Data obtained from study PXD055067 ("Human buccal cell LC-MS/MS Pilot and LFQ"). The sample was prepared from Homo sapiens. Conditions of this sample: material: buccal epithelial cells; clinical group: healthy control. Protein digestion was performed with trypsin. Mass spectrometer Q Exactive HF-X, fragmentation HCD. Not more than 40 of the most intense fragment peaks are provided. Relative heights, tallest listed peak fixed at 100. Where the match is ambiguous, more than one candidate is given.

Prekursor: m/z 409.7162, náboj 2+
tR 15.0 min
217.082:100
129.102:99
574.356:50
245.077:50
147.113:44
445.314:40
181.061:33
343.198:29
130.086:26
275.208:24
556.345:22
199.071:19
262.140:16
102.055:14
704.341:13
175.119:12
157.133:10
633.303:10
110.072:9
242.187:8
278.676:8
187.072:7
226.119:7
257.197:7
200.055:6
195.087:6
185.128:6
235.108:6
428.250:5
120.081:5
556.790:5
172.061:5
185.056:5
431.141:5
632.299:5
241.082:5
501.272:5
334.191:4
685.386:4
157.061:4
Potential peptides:
#1 DEEGKLK, uncertain, 45%
#2 DEEGKIK, uncertain, 45%
Mass alone cannot separate the I and L versions.
Annotation (first sequence):
102.055 → immonium E
129.102 → y(1)-H2O
130.086 → y(1)-NH3
147.113 → y(1)
187.072 → internal EG
217.082 → a(2)
242.187 → y(2)-H2O
245.077 → b(2)
278.676 → y(5)-H2O 2+
343.198 → y(6)-H2O 2+
428.250 → internal EGKL
431.141 → b(4)
445.314 → y(4)
556.345 → y(5)-H2O
574.356 → y(5)
685.386 → y(6)-H2O